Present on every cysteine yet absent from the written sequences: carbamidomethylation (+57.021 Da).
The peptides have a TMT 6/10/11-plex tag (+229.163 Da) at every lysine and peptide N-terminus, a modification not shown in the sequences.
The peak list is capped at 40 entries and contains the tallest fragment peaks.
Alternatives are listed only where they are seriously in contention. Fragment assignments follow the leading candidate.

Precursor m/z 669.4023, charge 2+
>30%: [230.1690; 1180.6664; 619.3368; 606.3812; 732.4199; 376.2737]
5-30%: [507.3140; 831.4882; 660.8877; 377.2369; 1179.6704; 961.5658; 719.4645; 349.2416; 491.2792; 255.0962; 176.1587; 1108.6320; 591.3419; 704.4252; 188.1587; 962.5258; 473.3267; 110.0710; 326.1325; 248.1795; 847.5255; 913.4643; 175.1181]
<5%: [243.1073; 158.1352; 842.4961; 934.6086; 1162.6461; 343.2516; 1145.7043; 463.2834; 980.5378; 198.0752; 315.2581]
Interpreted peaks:
| m/z | ion |
|---|---|
| 376.2737 | y1 |
| 507.3140 | y2 |
| 606.3812 | y3 |
| 719.4645 | y4 |
| 847.5255 | y5 |
| 961.5658 | y6 |
| 377.2369 | b1 |
| 491.2792 | b2 |
| 619.3368 | b3 |
| 732.4199 | b4 |
| 831.4882 | b5 |
| 962.5258 | b6 |
| 349.2416 | a1 |
| 463.2834 | a2 |
| 591.3419 | a3 |
| 704.4252 | a4 |
| 660.8877 | parent-NH3(2+) |
| 243.1073 | NQ internal |
| 230.1690 | intact tag |
Leading candidate: FNQIVMK
Confidence in the match: very strong, 99%
Close rivals: none
PTMs: only the fixed ones
Formula: C56[13C]8H106N12[15N]2O14S
Monoisotopic mass: 1336.7943 Da
Share of listed intensity explained: 67%
Bonds covered: 6 of 6
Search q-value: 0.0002
Protein match: Large ribosomal subunit protein uL15/eL18 domain-containing protein (NEMVEDRAFT_v1g236404, A7RJH9)
Residues: 43-49
Precursor neutral mass: 1336.790 Da
Order not shown by the fragments: none

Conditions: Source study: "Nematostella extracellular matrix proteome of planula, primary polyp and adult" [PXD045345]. Sample organism: Nematostella vectensis. The sample: material: decellularized mesoglea (extracellular matrix). Peptides were produced with trypsin as the protease. MS/MS acquired on Q Exactive.